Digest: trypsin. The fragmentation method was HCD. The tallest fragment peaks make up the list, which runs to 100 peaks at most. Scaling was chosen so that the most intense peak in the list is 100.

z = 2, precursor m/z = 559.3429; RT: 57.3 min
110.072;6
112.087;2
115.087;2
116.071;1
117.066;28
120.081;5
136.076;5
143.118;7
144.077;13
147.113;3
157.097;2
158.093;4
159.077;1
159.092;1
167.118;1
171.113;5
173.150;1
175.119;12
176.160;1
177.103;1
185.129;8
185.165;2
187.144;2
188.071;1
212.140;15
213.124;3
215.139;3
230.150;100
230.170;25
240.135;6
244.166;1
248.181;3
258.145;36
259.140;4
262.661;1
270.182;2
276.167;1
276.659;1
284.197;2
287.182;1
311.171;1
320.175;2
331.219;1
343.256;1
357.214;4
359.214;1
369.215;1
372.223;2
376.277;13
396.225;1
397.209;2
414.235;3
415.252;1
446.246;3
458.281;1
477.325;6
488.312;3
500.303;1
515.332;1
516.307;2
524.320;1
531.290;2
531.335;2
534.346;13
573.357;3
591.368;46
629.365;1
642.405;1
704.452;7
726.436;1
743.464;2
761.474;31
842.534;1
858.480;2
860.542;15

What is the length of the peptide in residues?
Its length is 9 residues.

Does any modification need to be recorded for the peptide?
Yes, the following: a TMT 6/10/11-plex tag on K9.

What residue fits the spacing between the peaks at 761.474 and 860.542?
Measured gap 99.068 versus residue mass 99.068: a match to valine (V).

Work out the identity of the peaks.
376.28: y1 +K[TMT6plex]
761.47: y5
860.54: y6 +V
159.08: b2 +TG
258.15: b3 +V
357.21: b4 +V
743.46: y5-H2O
842.53: y6-H2O
500.30: y8-NH3^2
240.14: b3-H2O
230.15: a3
157.10: int GV
230.17: intact tag

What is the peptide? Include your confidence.
TGVVTQGVK[TMT6plex]
Conf.: 90%
Close rivals: nothing close

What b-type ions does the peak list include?
b2, b3 and b4.

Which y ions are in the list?
y1, y5 and y6.

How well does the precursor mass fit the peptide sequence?
Calculated m/z: 559.3426; error: +0.6 ppm.

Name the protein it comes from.
Electron transfer flavoprotein subunit beta (Etfb, Q8MR58), residues 26 to 34.